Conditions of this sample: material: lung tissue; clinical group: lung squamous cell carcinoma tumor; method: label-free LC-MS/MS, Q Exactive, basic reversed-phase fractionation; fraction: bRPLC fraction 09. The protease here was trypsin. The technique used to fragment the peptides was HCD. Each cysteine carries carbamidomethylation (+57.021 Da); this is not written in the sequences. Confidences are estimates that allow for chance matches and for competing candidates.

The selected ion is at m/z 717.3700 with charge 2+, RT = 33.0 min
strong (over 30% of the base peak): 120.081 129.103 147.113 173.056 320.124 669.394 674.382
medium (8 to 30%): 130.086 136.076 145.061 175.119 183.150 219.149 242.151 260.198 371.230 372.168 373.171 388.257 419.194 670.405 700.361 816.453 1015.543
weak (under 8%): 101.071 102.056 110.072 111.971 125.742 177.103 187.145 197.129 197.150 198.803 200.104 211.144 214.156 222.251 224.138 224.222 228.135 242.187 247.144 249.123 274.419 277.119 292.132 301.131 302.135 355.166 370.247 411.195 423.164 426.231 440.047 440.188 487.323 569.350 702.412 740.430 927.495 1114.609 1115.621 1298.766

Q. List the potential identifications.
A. [+43.0058]-EFVAQNNTVQIK (prob. 99%)

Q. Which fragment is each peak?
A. 173.056 -> b1, 320.124 -> b2, 120.081 -> F immonium, 147.113 -> y1, 129.103 -> y1-H2O, 419.194 -> b3, 1015.543 -> y9, 371.230 -> y3-NH3, 388.257 -> y3, 260.198 -> y2, 145.061 -> a1, 816.453 -> y7, 219.149 -> int FV-CO, 130.086 -> y1-NH3, 242.151 -> int QI, 487.323 -> y4, 228.135 -> int VQ, 102.056 -> E immonium, 370.247 -> y3-H2O, 702.412 -> y6, 101.071 -> Q immonium, 214.156 -> int QI-CO, 1115.621 -> y10 isotope, 927.495 -> y8-NH3, 1114.609 -> y10, 247.144 -> int FV, 242.187 -> y2-H2O, 292.132 -> a2, 200.104 -> int AQ

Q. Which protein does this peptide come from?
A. Protein VAC14 homolog (VAC14, Q08AM6), residues 39 to 50.

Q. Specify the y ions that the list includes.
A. y1, y2, y3, y4, y6, y7, y9 and y10.

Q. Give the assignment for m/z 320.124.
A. What appears at m/z 320.124 is b2, namely the first 2 residues (EF), charge 1+.

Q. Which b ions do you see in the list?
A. b1, b2 and b3.